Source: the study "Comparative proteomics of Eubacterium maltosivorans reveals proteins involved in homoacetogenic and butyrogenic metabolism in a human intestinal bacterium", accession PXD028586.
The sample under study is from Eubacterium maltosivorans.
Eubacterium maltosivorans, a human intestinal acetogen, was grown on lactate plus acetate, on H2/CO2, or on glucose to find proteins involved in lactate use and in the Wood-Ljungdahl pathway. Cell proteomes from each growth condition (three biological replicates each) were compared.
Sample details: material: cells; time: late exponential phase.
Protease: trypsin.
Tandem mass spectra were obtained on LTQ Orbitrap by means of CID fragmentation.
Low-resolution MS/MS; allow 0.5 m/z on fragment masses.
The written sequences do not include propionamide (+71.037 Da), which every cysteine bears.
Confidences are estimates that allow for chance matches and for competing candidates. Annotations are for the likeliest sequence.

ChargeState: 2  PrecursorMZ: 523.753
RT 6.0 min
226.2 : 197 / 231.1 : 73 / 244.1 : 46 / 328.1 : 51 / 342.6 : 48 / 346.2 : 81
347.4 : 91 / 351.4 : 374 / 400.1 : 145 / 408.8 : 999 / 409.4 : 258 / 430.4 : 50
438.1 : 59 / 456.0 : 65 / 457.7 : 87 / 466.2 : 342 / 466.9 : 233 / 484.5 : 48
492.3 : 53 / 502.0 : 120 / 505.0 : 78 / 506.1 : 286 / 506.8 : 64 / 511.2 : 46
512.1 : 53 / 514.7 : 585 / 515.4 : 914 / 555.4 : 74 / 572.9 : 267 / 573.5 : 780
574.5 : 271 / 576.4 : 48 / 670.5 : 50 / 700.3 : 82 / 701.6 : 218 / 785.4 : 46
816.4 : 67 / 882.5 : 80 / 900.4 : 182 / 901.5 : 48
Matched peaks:
347.4: y3 +TVK
573.5: y5 +PE
701.6: y6 +K
351.4: y6++
816.4: y7 +D
408.8: y7++
466.2: y8++ +D
231.1: b2 +DD
346.2: b3 +D
700.3: b6 +KPE
900.4: b8 +TV
555.4: y5-H2O
328.1: b3-H2O
882.5: b8-H2O
514.7: precursor-H2O++
574.5: y5 iso1
901.5: b8 iso1
Peptide call: DDDKPETVK 99%
Modified residues: none
Molecular formula: C43H71N11O19
Calculated mass: 1045.4928 Da
Intensity explained: 57%
Organism: Eubacterium maltosivorans